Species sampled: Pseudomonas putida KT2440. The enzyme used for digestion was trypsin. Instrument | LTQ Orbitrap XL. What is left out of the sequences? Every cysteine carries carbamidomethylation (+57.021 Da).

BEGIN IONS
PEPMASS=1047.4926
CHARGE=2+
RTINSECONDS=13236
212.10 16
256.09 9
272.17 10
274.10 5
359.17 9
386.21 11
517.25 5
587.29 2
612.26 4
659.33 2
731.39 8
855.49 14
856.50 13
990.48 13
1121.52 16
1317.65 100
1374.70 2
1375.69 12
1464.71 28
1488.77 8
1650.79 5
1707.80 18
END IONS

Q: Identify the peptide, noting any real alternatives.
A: DASLGGEFPVMCVTLMNPR
How sure: secure

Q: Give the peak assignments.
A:
  272.17 y2
  386.21 y3
  517.25 y4
  731.39 y6
  990.48 y8
  1121.52 y9
  1317.65 y11
  659.33 y11^2
  1464.71 y12
  1650.79 y14
  1707.80 y15
  274.10 b3
  256.09 b3-H2O
  612.26 b7-H2O
  212.10 internal-NP

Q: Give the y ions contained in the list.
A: y2, y3, y4, y6, y8, y9, y11, y12, y14 and y15.

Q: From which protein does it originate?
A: Cofactor of beta-methylthiolation of ribosomal protein S12 (ycaO, Q88GU7), residues 392 to 410.

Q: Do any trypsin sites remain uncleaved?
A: No missed cleavages.